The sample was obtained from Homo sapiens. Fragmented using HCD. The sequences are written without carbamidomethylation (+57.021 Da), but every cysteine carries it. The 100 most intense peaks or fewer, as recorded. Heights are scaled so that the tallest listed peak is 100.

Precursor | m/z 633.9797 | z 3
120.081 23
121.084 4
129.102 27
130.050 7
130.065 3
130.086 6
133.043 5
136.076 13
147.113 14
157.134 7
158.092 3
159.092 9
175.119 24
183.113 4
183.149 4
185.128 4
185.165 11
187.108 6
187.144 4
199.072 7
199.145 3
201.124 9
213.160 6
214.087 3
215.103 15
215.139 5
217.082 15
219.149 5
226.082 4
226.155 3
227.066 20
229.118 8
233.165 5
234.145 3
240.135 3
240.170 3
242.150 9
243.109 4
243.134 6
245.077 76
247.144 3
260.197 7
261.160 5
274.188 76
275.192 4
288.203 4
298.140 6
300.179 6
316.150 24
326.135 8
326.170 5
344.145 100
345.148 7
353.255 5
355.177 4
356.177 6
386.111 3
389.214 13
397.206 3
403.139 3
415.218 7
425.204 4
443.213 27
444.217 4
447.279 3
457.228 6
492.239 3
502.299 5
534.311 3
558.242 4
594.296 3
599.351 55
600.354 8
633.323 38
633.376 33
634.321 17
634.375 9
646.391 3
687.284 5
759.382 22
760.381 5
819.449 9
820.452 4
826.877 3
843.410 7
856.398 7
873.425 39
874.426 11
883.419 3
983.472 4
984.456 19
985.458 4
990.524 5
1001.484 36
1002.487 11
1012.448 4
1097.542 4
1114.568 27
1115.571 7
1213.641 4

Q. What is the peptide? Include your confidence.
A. [Acetyl]-SDVVDEVIQNCPIDVR, 99%

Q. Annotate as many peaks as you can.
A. 175.119 is y1, 274.188 is y2, 389.214 is y3, 502.299 is y4, 599.351 is y5, 300.179 is y5(2+), 759.382 is y6, 873.425 is y7, 1001.484 is y8, 1114.568 is y9, 1213.641 is y10, 130.050 is b1, 245.077 is b2, 344.145 is b3, 443.213 is b4, 558.242 is b5, 687.284 is b6, 158.092 is y1-NH3, 856.398 is y7-NH3, 983.472 is y8-H2O, 984.456 is y8-NH3, 492.239 is y8-H2O(2+), 1097.542 is y9-NH3, 227.066 is b2-H2O, 326.135 is b3-H2O, 425.204 is b4-H2O, 217.082 is a2, 316.150 is a3, 415.218 is a4, 185.165 is internal VI-CO, 187.108 is internal DV-CO, 199.145 is internal VV, 201.124 is internal EV-CO, 213.160 is internal VI, 215.103 is internal DV, 229.118 is internal EV, 242.150 is internal IQ, 243.109 is internal QN, 326.170 is internal PID, 403.139 is internal QNC, 457.228 is internal DEVI, 133.043 is imm. C(cam), 275.192 is y2 13C, 345.148 is b3 13C, 444.217 is b4 13C, 600.354 is y5 13C, 760.381 is y6 13C, 874.426 is y7 13C, 985.458 is y8-NH3 13C, 1002.487 is y8 13C, 1115.571 is y9 13C

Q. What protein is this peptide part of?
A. Actin-related protein 3C (ACTR3C, Q9C0K3), residues 168 to 183; it is shared, with other genes numbering 1.

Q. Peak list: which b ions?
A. b1, b2, b3, b4, b5 and b6.

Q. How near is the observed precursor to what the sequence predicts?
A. The calculated value is m/z 633.9754, and the resulting error is +6.8 ppm.

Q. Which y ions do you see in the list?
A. y1, y2, y3, y4, y5, y6, y7, y8, y9 and y10.